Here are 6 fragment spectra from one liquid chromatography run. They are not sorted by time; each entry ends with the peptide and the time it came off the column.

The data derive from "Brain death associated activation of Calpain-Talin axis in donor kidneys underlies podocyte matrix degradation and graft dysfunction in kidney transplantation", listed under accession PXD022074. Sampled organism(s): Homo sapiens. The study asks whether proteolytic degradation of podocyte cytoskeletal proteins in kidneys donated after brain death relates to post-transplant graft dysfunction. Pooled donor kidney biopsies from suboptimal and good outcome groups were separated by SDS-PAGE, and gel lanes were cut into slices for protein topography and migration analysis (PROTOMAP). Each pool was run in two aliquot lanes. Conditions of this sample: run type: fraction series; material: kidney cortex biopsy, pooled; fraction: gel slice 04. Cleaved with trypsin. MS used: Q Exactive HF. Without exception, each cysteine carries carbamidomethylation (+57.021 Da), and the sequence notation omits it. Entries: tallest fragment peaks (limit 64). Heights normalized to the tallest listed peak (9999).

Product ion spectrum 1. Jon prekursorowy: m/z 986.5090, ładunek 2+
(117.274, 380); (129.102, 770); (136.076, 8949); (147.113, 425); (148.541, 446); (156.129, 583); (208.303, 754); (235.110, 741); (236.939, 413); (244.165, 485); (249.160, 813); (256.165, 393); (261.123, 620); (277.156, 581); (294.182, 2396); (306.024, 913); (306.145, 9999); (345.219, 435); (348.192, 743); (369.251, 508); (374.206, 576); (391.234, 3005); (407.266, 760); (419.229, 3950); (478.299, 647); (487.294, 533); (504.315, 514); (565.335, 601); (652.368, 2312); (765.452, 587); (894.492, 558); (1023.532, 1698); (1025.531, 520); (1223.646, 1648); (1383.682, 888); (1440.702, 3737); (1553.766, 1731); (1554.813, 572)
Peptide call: AAYLLGCSLEELSSAIFK (99%)
Ion assignments:
(117.274, 380) unknown; (129.102, 770) y1-H2O; (136.076, 8949) imm(Y); (147.113, 425) y1; (148.541, 446) unknown; (156.129, 583) unknown; (208.303, 754) unknown; (235.110, 741) int AY; (236.939, 413) unknown; (244.165, 485) unknown; (249.160, 813) unknown; (256.165, 393) unknown; (261.123, 620) unknown; (277.156, 581) y2-NH3; (294.182, 2396) y2; (306.024, 913) unknown; (306.145, 9999) b3; (345.219, 435) unknown; (348.192, 743) int AYL; (369.251, 508) unknown; (374.206, 576) unknown; (391.234, 3005) a4; (407.266, 760) y3; (419.229, 3950) b4; (478.299, 647) y4; (487.294, 533) unknown; (504.315, 514) unknown; (565.335, 601) y5; (652.368, 2312) y6; (765.452, 587) y7; (894.492, 558) y8; (1023.532, 1698) y9; (1025.531, 520) unknown; (1223.646, 1648) y11; (1383.682, 888) y12; (1440.702, 3737) y13; (1553.766, 1731) unknown; (1554.813, 572) unknown
Elution time: 78.7 minutes

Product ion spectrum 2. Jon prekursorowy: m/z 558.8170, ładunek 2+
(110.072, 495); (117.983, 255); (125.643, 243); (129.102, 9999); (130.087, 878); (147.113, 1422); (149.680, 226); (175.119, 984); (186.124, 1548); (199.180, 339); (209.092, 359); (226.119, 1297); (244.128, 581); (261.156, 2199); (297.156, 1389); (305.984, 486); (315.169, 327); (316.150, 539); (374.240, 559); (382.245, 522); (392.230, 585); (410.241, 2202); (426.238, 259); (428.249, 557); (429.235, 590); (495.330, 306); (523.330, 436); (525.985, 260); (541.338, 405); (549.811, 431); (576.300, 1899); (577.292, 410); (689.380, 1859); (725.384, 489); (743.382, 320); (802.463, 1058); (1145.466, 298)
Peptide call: EGKLISDINK (99%)
Ion assignments:
(110.072, 495) unknown; (117.983, 255) unknown; (125.643, 243) unknown; (129.102, 9999) y1-H2O; (130.087, 878) y1-NH3; (147.113, 1422) y1; (149.680, 226) unknown; (175.119, 984) unknown; (186.124, 1548) int GK; (199.180, 339) unknown; (209.092, 359) unknown; (226.119, 1297) unknown; (244.128, 581) y2-NH3; (261.156, 2199) y2; (297.156, 1389) b3-H2O; (305.984, 486) unknown; (315.169, 327) b3; (316.150, 539) int ISD; (374.240, 559) y3; (382.245, 522) unknown; (392.230, 585) unknown; (410.241, 2202) b4-H2O; (426.238, 259) unknown; (428.249, 557) b4; (429.235, 590) int LISD; (495.330, 306) unknown; (523.330, 436) b5-H2O; (525.985, 260) unknown; (541.338, 405) b5; (549.811, 431) precursor-H2O++; (576.300, 1899) y5; (577.292, 410) unknown; (689.380, 1859) y6; (725.384, 489) b7-H2O; (743.382, 320) b7; (802.463, 1058) y7; (1145.466, 298) unknown
Elution time: 29.5 minutes

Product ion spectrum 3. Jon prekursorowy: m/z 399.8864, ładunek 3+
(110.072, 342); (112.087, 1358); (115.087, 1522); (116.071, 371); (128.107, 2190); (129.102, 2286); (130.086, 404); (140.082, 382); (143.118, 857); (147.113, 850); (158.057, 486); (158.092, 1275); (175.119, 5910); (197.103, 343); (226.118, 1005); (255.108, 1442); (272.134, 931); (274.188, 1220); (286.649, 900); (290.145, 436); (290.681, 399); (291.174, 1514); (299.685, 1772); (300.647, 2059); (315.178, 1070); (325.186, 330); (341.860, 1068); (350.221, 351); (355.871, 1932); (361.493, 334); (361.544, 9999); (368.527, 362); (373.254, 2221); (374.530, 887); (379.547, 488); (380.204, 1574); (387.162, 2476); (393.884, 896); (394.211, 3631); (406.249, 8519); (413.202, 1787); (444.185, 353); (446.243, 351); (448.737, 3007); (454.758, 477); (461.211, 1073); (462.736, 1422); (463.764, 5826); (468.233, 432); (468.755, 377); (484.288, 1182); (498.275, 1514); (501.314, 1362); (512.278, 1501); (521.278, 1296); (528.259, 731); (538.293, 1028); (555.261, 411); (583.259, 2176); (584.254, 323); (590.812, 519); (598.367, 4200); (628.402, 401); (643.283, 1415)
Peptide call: DRDGRPQVVR (99%)
Ion assignments:
(110.072, 342) unknown; (112.087, 1358) imm(R-NH3); (115.087, 1522) unknown; (116.071, 371) unknown; (128.107, 2190) unknown; (129.102, 2286) unknown; (130.086, 404) unknown; (140.082, 382) unknown; (143.118, 857) unknown; (147.113, 850) unknown; (158.057, 486) unknown; (158.092, 1275) y1-NH3; (175.119, 5910) y1; (197.103, 343) unknown; (226.118, 1005) int PQ; (255.108, 1442) b2-NH3; (272.134, 931) b2; (274.188, 1220) y2; (286.649, 900) unknown; (290.145, 436) unknown; (290.681, 399) unknown; (291.174, 1514) y5-NH3++; (299.685, 1772) y5++; (300.647, 2059) b5++; (315.178, 1070) unknown; (325.186, 330) int PQV; (341.860, 1068) unknown; (350.221, 351) unknown; (355.871, 1932) unknown; (361.493, 334) unknown; (361.544, 9999) y9+++; (368.527, 362) unknown; (373.254, 2221) y3; (374.530, 887) unknown; (379.547, 488) unknown; (380.204, 1574) unknown; (387.162, 2476) b3; (393.884, 896) precursor-H2O+++; (394.211, 3631) precursor-NH3+++; (406.249, 8519) y7++; (413.202, 1787) b7++; (444.185, 353) b4; (446.243, 351) unknown; (448.737, 3007) unknown; (454.758, 477) y8-H2O++; (461.211, 1073) unknown; (462.736, 1422) b8++; (463.764, 5826) y8++; (468.233, 432) unknown; (468.755, 377) unknown; (484.288, 1182) y4-NH3; (498.275, 1514) unknown; (501.314, 1362) y4; (512.278, 1501) unknown; (521.278, 1296) unknown; (528.259, 731) unknown; (538.293, 1028) unknown; (555.261, 411) unknown; (583.259, 2176) b5-NH3; (584.254, 323) unknown; (590.812, 519) unknown; (598.367, 4200) y5; (628.402, 401) unknown; (643.283, 1415) unknown
Elution time: 21.5 minutes

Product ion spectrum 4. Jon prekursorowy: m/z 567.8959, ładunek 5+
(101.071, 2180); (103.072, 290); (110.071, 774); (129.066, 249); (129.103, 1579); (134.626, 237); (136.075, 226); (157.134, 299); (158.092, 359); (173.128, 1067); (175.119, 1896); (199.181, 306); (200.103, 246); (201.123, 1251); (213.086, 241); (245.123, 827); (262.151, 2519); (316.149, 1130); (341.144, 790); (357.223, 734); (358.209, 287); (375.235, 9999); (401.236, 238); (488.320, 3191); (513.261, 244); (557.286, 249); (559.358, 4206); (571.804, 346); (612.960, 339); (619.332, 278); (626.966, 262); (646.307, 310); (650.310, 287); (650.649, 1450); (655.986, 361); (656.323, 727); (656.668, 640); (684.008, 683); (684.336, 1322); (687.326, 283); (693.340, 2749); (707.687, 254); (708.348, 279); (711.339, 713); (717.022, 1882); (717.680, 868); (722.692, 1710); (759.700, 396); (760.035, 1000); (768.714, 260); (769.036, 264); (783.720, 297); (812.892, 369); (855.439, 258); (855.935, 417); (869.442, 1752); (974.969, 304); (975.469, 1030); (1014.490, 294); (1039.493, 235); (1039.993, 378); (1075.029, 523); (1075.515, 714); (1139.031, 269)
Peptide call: LSDLQKEAEKLESEHPDQAQAILSR (99%)
Ion assignments:
(101.071, 2180) imm(Q); (103.072, 290) unknown; (110.071, 774) imm(H); (129.066, 249) unknown; (129.103, 1579) unknown; (134.626, 237) unknown; (136.075, 226) unknown; (157.134, 299) unknown; (158.092, 359) y1-NH3; (173.128, 1067) a2; (175.119, 1896) y1; (199.181, 306) unknown; (200.103, 246) int QA; (201.123, 1251) b2; (213.086, 241) int PD; (245.123, 827) y2-NH3; (262.151, 2519) y2; (316.149, 1130) b3; (341.144, 790) int PDQ; (357.223, 734) y3-H2O; (358.209, 287) y3-NH3; (375.235, 9999) y3; (401.236, 238) unknown; (488.320, 3191) y4; (513.261, 244) unknown; (557.286, 249) b5; (559.358, 4206) y5; (571.804, 346) b10++; (612.960, 339) unknown; (619.332, 278) b11-H2O++; (626.966, 262) unknown; (646.307, 310) unknown; (650.310, 287) unknown; (650.649, 1450) b17+++; (655.986, 361) unknown; (656.323, 727) unknown; (656.668, 640) unknown; (684.008, 683) unknown; (684.336, 1322) unknown; (687.326, 283) unknown; (693.340, 2749) b18+++; (707.687, 254) unknown; (708.348, 279) unknown; (711.339, 713) unknown; (717.022, 1882) b19+++; (717.680, 868) y19+++; (722.692, 1710) unknown; (759.700, 396) b20+++; (760.035, 1000) b20+++ 13C; (768.714, 260) unknown; (769.036, 264) unknown; (783.720, 297) unknown; (812.892, 369) unknown; (855.439, 258) unknown; (855.935, 417) unknown; (869.442, 1752) b15++; (974.969, 304) unknown; (975.469, 1030) b17++; (1014.490, 294) b9; (1039.493, 235) b18++; (1039.993, 378) b18++ 13C; (1075.029, 523) b19++; (1075.515, 714) unknown; (1139.031, 269) b20++
Elution time: 50.1 minutes

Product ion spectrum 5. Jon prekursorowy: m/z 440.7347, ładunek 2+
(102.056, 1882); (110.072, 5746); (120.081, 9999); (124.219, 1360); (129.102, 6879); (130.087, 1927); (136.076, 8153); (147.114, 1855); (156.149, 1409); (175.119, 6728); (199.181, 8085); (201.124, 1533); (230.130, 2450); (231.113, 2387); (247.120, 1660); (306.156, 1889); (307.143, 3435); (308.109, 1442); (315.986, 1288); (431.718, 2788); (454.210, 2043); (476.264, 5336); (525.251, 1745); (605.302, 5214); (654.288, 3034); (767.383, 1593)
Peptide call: ILEAFCK (99%)
Ion assignments:
(102.056, 1882) imm(E); (110.072, 5746) unknown; (120.081, 9999) imm(F); (124.219, 1360) unknown; (129.102, 6879) y1-H2O; (130.087, 1927) y1-NH3; (136.076, 8153) unknown; (147.114, 1855) y1; (156.149, 1409) unknown; (175.119, 6728) unknown; (199.181, 8085) a2; (201.124, 1533) unknown; (230.130, 2450) unknown; (231.113, 2387) unknown; (247.120, 1660) unknown; (306.156, 1889) unknown; (307.143, 3435) y2; (308.109, 1442) unknown; (315.986, 1288) unknown; (431.718, 2788) unknown; (454.210, 2043) y3; (476.264, 5336) unknown; (525.251, 1745) y4; (605.302, 5214) unknown; (654.288, 3034) y5; (767.383, 1593) y6
Elution time: 40.5 minutes

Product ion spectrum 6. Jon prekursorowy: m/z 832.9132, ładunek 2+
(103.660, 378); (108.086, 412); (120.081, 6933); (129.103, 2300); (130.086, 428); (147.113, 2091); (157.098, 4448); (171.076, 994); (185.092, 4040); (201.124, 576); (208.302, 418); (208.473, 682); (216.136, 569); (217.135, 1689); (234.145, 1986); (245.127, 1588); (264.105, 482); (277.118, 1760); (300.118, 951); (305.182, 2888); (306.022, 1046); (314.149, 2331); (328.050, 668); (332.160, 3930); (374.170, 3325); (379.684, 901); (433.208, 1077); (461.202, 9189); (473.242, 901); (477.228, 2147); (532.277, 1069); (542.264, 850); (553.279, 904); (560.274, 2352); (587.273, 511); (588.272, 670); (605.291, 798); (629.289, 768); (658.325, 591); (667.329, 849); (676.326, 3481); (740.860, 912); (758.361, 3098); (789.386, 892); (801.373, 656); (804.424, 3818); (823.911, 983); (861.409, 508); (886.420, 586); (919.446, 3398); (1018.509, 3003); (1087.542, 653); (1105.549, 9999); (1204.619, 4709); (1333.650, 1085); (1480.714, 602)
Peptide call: SPFEVSVDKAQGDASK (99%)
Ion assignments:
(103.660, 378) unknown; (108.086, 412) unknown; (120.081, 6933) imm(F); (129.103, 2300) y1-H2O; (130.086, 428) y1-NH3; (147.113, 2091) y1; (157.098, 4448) a2; (171.076, 994) unknown; (185.092, 4040) b2; (201.124, 576) unknown; (208.302, 418) unknown; (208.473, 682) unknown; (216.136, 569) y2-H2O; (217.135, 1689) int PF-CO; (234.145, 1986) y2; (245.127, 1588) int PF; (264.105, 482) unknown; (277.118, 1760) int FE; (300.118, 951) unknown; (305.182, 2888) y3; (306.022, 1046) unknown; (314.149, 2331) b3-H2O; (328.050, 668) unknown; (332.160, 3930) b3; (374.170, 3325) int PFE; (379.684, 901) unknown; (433.208, 1077) a4; (461.202, 9189) b4; (473.242, 901) int PFEV; (477.228, 2147) y5; (532.277, 1069) a5; (542.264, 850) b5-H2O; (553.279, 904) y11++; (560.274, 2352) b5; (587.273, 511) y6-H2O; (588.272, 670) y6-NH3; (605.291, 798) y6; (629.289, 768) b6-H2O; (658.325, 591) y7-H2O; (667.329, 849) y13++; (676.326, 3481) y7; (740.860, 912) y14++; (758.361, 3098) unknown; (789.386, 892) y15++; (801.373, 656) unknown; (804.424, 3818) y8; (823.911, 983) precursor-H2O++; (861.409, 508) b8; (886.420, 586) unknown; (919.446, 3398) y9; (1018.509, 3003) y10; (1087.542, 653) y11-H2O; (1105.549, 9999) y11; (1204.619, 4709) y12; (1333.650, 1085) y13; (1480.714, 602) y14
Elution time: 35.8 minutes